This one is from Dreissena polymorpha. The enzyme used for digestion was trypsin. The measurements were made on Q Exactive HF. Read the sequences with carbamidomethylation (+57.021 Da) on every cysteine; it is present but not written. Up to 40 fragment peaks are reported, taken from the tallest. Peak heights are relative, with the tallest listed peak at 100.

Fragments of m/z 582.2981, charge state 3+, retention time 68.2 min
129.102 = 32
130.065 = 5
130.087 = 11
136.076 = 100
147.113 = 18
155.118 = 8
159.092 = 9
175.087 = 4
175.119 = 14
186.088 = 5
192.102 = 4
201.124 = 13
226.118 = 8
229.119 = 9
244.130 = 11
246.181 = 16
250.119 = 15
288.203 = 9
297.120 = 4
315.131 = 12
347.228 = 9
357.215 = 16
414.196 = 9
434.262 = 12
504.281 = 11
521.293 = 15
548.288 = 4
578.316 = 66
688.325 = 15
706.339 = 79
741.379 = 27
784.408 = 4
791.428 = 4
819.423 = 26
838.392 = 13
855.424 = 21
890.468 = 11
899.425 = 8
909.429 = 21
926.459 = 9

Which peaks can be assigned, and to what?
y1 at 147.113, y2 at 246.181, y3 at 347.228, y4 at 434.262, y5 at 521.293, y6 at 578.316, y7 at 741.379, y8 at 855.424, y9 at 926.459, b2 at 244.130, b3 at 357.215, b4 at 504.281, b6 at 706.339, b7 at 819.423, b8 at 890.468, y1-H2O at 129.102, y1-NH3 at 130.087, y8-NH3 at 838.392, y9-NH3 at 909.429, b2-H2O at 226.118, b6-H2O at 688.325, a7 at 791.428, AN internal at 186.088, TV internal at 201.124, DL internal at 229.119, DIAN internal at 414.196, imm Y at 136.076

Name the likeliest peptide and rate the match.
1. KDLFSDIANYGSSTVK, probability 99%

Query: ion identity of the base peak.
m/z 136.076 is assigned as imm Y, that is, the immonium ion of tyrosine.

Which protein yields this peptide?
VWFD domain-containing protein (DPMN_105036, A0A9D4H8U5), residues 940 to 955.

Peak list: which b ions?
b2, b3, b4, b6, b7 and b8.